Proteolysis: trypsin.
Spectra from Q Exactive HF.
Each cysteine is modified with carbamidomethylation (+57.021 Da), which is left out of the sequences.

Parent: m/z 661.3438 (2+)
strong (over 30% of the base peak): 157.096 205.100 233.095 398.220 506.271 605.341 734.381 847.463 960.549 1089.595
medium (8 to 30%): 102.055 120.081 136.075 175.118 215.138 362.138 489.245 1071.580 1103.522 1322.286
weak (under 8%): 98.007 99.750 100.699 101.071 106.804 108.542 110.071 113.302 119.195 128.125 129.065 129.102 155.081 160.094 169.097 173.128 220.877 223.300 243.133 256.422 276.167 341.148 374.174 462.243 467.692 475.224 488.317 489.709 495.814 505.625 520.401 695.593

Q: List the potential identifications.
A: TMELIEVPFSR - 99%

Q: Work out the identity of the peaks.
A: 102.055 imm. E; 120.081 imm. F; 175.118 y1; 205.100 a2; 215.138 int EL-CO; 233.095 b2; 243.133 int EL; 362.138 b3; 374.174 int MEL; 475.224 b4; 489.245 y4-NH3; 506.271 y4; 605.341 y5; 734.381 y6; 847.463 y7; 960.549 y8; 1071.580 y9-H2O; 1089.595 y9

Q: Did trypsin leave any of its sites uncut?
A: It has none.

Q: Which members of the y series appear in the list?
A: y1, y4, y5, y6, y7, y8 and y9.